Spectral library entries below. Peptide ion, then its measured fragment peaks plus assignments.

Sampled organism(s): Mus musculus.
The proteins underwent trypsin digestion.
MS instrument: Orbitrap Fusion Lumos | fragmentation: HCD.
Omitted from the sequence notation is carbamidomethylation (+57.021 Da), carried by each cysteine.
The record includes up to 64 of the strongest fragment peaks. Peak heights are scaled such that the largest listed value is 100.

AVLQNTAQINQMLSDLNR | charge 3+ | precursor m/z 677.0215
m/z 101.071 (I=61) [Q immonium]
m/z 104.053 (I=20) [M immonium]
m/z 110.072 (I=8)
m/z 120.081 (I=62)
m/z 126.055 (I=7)
m/z 129.066 (I=10)
m/z 129.102 (I=27)
m/z 130.086 (I=12)
m/z 132.077 (I=7)
m/z 133.043 (I=11)
m/z 136.076 (I=19)
m/z 143.118 (I=39) [a2]
m/z 147.113 (I=29)
m/z 159.092 (I=6)
m/z 169.133 (I=6)
m/z 171.113 (I=36) [b2]
m/z 173.128 (I=7)
m/z 175.118 (I=27) [y1]
m/z 196.144 (I=7)
m/z 197.129 (I=32)
m/z 201.123 (I=7)
m/z 214.155 (I=100)
m/z 216.098 (I=9)
m/z 217.082 (I=9)
m/z 224.139 (I=7)
m/z 225.123 (I=19)
m/z 226.083 (I=9)
m/z 228.135 (I=8)
m/z 242.149 (I=63)
m/z 243.108 (I=11)
m/z 260.197 (I=12)
m/z 284.196 (I=9) [b3]
m/z 326.172 (I=9)
m/z 356.193 (I=7) [int(LQN)]
m/z 398.165 (I=7)
m/z 402.246 (I=34) [y3]
m/z 407.267 (I=7)
m/z 440.216 (I=6)
m/z 441.199 (I=7)
m/z 517.272 (I=22) [y4]
m/z 604.301 (I=57) [y5]
m/z 623.338 (I=38)
m/z 639.320 (I=8)
m/z 659.321 (I=7)
m/z 668.332 (I=50)
m/z 698.382 (I=6) [b7]
m/z 717.388 (I=85) [y6]
m/z 736.415 (I=19)
m/z 750.349 (I=6)
m/z 780.923 (I=44)
m/z 809.416 (I=9)
m/z 826.441 (I=8) [b8]
m/z 829.443 (I=22)
m/z 848.431 (I=55) [y7]
m/z 896.457 (I=22)
m/z 922.455 (I=7)
m/z 968.530 (I=7)
m/z 976.481 (I=10) [y8]
m/z 1011.472 (I=29)
m/z 1090.528 (I=21) [y9]
m/z 1112.531 (I=36)
m/z 1245.570 (I=7)
m/z 1703.103 (I=6)
m/z 1802.503 (I=7)
How sure: high, 99%

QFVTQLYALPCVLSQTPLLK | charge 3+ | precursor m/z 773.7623
m/z 101.071 (I=13) [a1]
m/z 102.705 (I=5)
m/z 115.087 (I=10)
m/z 118.838 (I=5)
m/z 120.081 (I=13) [F immonium]
m/z 124.925 (I=6)
m/z 124.954 (I=6)
m/z 129.102 (I=35) [y1-H2O]
m/z 130.086 (I=12) [y1-NH3]
m/z 133.043 (I=12) [C(cam) immonium]
m/z 136.076 (I=100) [Y immonium]
m/z 137.172 (I=6)
m/z 143.118 (I=15)
m/z 147.112 (I=13) [y1]
m/z 149.873 (I=6)
m/z 159.092 (I=10)
m/z 167.080 (I=12)
m/z 175.119 (I=8)
m/z 183.148 (I=9) [int(LP-CO)]
m/z 201.123 (I=7) [int(VT)]
m/z 211.144 (I=10) [int(LP)]
m/z 230.095 (I=30) [int(PC-CO)]
m/z 242.149 (I=23) [int(QL)]
m/z 248.139 (I=10) [a2]
m/z 258.090 (I=73) [int(PC)]
m/z 260.197 (I=28) [y2]
m/z 276.135 (I=8) [b2]
m/z 280.845 (I=6)
m/z 314.879 (I=7)
m/z 350.219 (I=9) [y6++]
m/z 357.158 (I=49) [int(PCV)]
m/z 368.852 (I=7)
m/z 438.481 (I=8)
m/z 440.732 (I=14)
m/z 443.272 (I=7)
m/z 470.244 (I=12) [int(LPCV)]
m/z 470.333 (I=60) [y4]
m/z 476.246 (I=25) [b4]
m/z 498.178 (I=6)
m/z 507.842 (I=7)
m/z 571.380 (I=15) [y5]
m/z 587.275 (I=10) [b5-NH3]
m/z 590.333 (I=10)
m/z 628.357 (I=58) [y11++]
m/z 700.371 (I=29) [b6-NH3]
m/z 717.388 (I=30) [b6]
m/z 764.854 (I=11)
m/z 786.479 (I=58) [y7]
m/z 787.468 (I=31)
m/z 863.434 (I=10) [b7-NH3]
m/z 899.559 (I=64) [y8]
m/z 900.548 (I=24)
m/z 933.490 (I=11) [b8-H2O]
m/z 934.462 (I=12) [b8-NH3]
m/z 951.486 (I=34) [b8]
m/z 998.617 (I=24) [y9]
m/z 1047.551 (I=13) [b9-NH3]
m/z 1064.545 (I=8)
m/z 1158.660 (I=21) [y10]
m/z 1255.709 (I=90) [y11]
m/z 2245.268 (I=9)
How sure: high, 99%

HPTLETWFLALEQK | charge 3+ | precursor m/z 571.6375
m/z 101.826 (I=3)
m/z 110.071 (I=14) [H immonium]
m/z 120.081 (I=100) [F immonium]
m/z 129.102 (I=8) [y1-H2O]
m/z 130.065 (I=8)
m/z 136.075 (I=14)
m/z 143.119 (I=3)
m/z 147.113 (I=7) [y1]
m/z 157.134 (I=4)
m/z 159.092 (I=63) [W immonium]
m/z 175.118 (I=4)
m/z 187.086 (I=4)
m/z 196.063 (I=5)
m/z 201.123 (I=6)
m/z 226.153 (I=4)
m/z 228.605 (I=3)
m/z 229.118 (I=15)
m/z 233.164 (I=13)
m/z 235.119 (I=20) [b2]
m/z 251.151 (I=5)
m/z 257.113 (I=6)
m/z 258.145 (I=7) [y2-NH3]
m/z 275.171 (I=8) [y2]
m/z 386.203 (I=5) [y3-H2O]
m/z 404.209 (I=4) [y3]
m/z 441.240 (I=5)
m/z 448.279 (I=5)
m/z 471.186 (I=4)
m/z 510.148 (I=4)
m/z 517.297 (I=5) [y4]
m/z 518.288 (I=5)
m/z 588.336 (I=25) [y5]
m/z 589.328 (I=4)
m/z 661.330 (I=13) [b6-H2O]
m/z 679.337 (I=17) [b6]
m/z 701.419 (I=22) [y6]
m/z 729.406 (I=4)
m/z 764.797 (I=6)
m/z 773.476 (I=4)
m/z 837.421 (I=5) [a7]
m/z 848.484 (I=7) [y7]
m/z 865.414 (I=7) [b7]
m/z 1012.486 (I=6) [b8]
m/z 1294.276 (I=4)
m/z 1308.702 (I=4)
m/z 1394.713 (I=5)
How sure: high, 99%